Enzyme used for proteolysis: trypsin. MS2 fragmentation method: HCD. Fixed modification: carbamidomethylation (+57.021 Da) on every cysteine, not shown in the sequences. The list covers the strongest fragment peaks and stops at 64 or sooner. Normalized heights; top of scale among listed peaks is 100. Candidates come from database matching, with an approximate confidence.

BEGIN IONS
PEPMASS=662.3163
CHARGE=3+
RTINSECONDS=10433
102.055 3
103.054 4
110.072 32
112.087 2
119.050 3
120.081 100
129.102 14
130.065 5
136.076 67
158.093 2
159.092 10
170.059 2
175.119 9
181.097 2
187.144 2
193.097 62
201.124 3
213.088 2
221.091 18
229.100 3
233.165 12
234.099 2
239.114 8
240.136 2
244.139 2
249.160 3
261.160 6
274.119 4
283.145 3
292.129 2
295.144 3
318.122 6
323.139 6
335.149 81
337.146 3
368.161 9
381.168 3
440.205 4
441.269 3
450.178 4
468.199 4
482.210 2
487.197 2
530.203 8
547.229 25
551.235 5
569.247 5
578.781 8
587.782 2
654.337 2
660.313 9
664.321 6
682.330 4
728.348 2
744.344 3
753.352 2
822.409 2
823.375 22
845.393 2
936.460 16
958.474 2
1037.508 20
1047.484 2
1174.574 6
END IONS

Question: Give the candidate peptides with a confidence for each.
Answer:
1. GYFLSGWHTIYLPDCR (confidence 0.99)

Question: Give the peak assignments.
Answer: H immonium at 110.07, R-NH3 immonium at 112.09, F immonium at 120.08, Y immonium at 136.08, y(1)-NH3 at 158.09, W immonium at 159.09, y(1) at 175.12, a(2) at 193.10, int(LS) at 201.12, int(PD) at 213.09, b(2) at 221.09, int(FL-CO) at 233.17, int(HT) at 239.11, int(FL) at 261.16, y(4)^2+ at 274.12, y(2)-NH3 at 318.12, y(2) at 335.15, b(3) at 368.16, int(GWH) at 381.17, y(3) at 450.18, int(SGWH) at 468.20, y(4)-NH3 at 530.20, y(4) at 547.23, y(9)-H2O^2+ at 578.78, y(9)^2+ at 587.78, y(5) at 660.31, y(12)-NH3^2+ at 744.34, y(6) at 823.38, y(7) at 936.46, y(8) at 1037.51, y(9) at 1174.57

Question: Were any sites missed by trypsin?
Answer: None were missed.

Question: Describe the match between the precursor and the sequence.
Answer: We calculate m/z 662.3173, so the error is -1.6 ppm.

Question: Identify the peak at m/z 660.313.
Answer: mz=660.313; ion=y(5); description=the last 5 residues (LPDCR), charge 1+